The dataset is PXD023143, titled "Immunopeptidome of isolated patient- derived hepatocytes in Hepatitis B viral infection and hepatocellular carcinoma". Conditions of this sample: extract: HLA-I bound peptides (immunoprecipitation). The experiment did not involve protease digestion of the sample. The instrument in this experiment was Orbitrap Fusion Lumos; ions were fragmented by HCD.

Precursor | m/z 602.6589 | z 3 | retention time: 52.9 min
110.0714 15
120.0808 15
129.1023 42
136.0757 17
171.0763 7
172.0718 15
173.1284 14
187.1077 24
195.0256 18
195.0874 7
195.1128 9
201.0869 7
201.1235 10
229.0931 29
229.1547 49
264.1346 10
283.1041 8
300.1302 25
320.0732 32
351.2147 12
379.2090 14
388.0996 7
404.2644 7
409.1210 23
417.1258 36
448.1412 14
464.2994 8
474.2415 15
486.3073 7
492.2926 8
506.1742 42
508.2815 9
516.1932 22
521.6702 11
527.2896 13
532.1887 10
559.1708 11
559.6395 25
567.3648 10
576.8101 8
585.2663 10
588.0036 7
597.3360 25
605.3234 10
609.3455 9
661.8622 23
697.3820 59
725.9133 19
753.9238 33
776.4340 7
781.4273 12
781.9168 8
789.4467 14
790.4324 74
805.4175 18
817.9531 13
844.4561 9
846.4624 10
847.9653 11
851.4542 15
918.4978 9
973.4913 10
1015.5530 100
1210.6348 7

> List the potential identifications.
NGGAIALGHPLGGSGSRITA (0.99)

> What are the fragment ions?
imm H (110.0714), b2 (172.0718), b3 (229.0931), b4-NH3 (283.1041), b4 (300.1302), ALGH internal (379.2090), y11++ (508.2815), y12++ (576.8101), b7 (597.3360), y13++ (605.3234), y14++ (661.8622), y15++ (697.3820), y16++ (753.9238), y17++ (789.4467), y9 (805.4175), y18++ (817.9531), y19++ (846.4624), y10 (918.4978), y11 (1015.5530)